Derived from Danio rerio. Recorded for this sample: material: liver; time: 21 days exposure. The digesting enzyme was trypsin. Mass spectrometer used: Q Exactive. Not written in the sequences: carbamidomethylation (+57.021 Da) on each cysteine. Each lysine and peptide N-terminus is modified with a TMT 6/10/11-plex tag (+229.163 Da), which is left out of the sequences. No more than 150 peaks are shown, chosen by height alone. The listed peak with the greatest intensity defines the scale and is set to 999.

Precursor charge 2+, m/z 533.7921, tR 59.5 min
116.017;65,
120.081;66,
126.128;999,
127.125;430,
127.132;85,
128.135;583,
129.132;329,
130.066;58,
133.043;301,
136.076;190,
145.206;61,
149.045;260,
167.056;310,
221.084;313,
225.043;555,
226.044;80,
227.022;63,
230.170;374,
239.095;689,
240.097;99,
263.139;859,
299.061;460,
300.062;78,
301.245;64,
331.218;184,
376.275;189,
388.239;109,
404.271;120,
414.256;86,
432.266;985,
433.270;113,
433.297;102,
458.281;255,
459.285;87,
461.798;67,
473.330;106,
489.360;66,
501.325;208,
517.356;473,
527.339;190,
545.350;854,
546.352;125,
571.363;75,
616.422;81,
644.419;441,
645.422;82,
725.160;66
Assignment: TTIVCPF
Posterior probability: 0.95
Mods: only the fixed ones
Calculated mass: 1065.5732 Da
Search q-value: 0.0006
Neutral mass: 1065.570 Da
Termini: one end was not made by the enzyme
Order taken from the database: P6-F7
Labelled peaks: imm F (120.081) | reporter ion (126.128) | reporter ion (127.125) | reporter ion (127.132) | reporter ion (128.135) | reporter ion (129.132) | imm C(cam) (133.043) | cleaved tag (230.170) | y2 (263.139) | b1 (331.218) | a2 (404.271) | b2-H2O (414.256) | b2 (432.266) | b2 13C (433.270) | a3 (517.356) | b3-H2O (527.339) | b3 (545.350) | b3 13C (546.352) | a4 (616.422) | b4 (644.419) | b4 13C (645.422)